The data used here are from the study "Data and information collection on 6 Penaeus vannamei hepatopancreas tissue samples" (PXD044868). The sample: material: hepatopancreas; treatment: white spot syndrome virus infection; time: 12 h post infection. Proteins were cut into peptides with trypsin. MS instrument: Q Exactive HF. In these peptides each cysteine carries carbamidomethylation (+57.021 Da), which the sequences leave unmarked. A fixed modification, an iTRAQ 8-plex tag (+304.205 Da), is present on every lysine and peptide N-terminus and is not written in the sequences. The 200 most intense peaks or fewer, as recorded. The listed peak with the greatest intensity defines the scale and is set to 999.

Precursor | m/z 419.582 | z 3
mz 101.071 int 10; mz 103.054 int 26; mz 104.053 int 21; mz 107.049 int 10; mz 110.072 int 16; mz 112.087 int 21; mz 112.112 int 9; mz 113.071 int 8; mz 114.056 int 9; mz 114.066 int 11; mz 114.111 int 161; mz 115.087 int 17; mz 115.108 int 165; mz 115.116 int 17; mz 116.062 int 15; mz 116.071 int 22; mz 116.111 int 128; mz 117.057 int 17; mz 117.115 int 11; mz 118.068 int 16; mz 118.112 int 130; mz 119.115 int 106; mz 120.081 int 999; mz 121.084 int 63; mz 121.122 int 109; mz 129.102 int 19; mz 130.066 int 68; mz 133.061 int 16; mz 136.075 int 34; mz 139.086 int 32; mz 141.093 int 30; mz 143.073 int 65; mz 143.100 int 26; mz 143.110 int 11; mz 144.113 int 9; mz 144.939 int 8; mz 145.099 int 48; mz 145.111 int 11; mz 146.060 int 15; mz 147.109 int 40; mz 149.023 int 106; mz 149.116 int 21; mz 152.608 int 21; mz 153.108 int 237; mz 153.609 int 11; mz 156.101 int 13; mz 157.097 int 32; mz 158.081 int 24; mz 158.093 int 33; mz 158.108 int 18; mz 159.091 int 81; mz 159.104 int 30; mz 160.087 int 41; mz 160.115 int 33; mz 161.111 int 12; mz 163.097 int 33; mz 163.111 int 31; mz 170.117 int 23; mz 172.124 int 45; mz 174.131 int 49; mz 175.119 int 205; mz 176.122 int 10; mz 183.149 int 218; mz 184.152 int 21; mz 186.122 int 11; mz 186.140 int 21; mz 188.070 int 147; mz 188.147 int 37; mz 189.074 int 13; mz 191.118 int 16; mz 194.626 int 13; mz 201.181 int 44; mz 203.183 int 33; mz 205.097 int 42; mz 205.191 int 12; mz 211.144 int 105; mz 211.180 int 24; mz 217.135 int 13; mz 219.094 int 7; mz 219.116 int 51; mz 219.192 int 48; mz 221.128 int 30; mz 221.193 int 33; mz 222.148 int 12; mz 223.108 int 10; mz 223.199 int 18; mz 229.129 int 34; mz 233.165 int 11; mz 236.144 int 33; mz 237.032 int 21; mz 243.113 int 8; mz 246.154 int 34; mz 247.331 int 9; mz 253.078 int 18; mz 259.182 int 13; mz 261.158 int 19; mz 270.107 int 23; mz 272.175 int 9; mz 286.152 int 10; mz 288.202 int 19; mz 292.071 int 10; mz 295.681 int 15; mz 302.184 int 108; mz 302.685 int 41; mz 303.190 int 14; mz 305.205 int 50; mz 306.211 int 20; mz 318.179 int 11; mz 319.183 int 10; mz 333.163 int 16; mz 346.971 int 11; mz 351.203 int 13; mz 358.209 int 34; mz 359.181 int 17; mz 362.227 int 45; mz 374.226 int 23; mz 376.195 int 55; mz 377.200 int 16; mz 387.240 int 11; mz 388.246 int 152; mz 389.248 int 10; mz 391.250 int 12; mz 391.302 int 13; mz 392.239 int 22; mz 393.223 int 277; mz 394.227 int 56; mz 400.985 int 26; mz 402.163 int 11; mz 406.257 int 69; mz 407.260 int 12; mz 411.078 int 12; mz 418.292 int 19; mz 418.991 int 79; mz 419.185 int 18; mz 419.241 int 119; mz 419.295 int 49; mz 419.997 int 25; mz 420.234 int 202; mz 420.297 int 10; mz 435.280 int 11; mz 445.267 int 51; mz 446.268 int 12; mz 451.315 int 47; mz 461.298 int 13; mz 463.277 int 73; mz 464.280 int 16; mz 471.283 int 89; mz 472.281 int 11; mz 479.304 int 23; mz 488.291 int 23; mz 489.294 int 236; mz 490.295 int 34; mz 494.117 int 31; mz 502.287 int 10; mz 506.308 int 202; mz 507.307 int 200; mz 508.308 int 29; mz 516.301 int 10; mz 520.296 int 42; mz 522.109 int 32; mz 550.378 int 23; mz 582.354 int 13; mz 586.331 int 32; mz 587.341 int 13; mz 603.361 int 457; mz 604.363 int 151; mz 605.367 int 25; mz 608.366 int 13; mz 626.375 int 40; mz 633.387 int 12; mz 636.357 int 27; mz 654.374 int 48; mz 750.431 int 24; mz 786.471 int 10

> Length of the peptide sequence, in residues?
8 amino acid residues.

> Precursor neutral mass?
In daltons, 1255.724, from (m/z − 1.00728) × 3.

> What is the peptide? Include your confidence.
TTFPIFAR
How sure: firm
Other possibilities: none

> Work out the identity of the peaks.
175.119: y1 | 246.154: y2 | 393.223: y3 | 506.308: y4 | 603.361: y5 | 302.184: y5++ | 750.431: y6 | 406.257: b1 | 654.374: b3 | 158.093: y1-NH3 | 229.129: y2-NH3 | 376.195: y3-NH3 | 586.331: y5-NH3 | 489.294: b2-H2O | 626.375: a3 | 358.209: int FPI | 112.087: R-NH3 immonium | 114.111: tag reporter | 115.108: tag reporter | 115.116: tag reporter | 116.111: tag reporter | 117.115: tag reporter | 118.112: tag reporter | 119.115: tag reporter | 121.122: tag reporter | 176.122: y1 M+1 | 302.685: y5++ M+1 | 377.200: y3-NH3 M+1 | 394.227: y3 M+1 | 407.260: b1 M+1 | 490.295: b2-H2O M+1 | 604.363: y5 M+1 | 605.367: y5 M+2

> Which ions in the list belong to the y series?
y1, y2, y3, y4, y5 and y6.

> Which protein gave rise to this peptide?
Alpha glucosidase (glu, Q9NFY8), residues 212 to 219 (other genes whose proteins hold it: 1).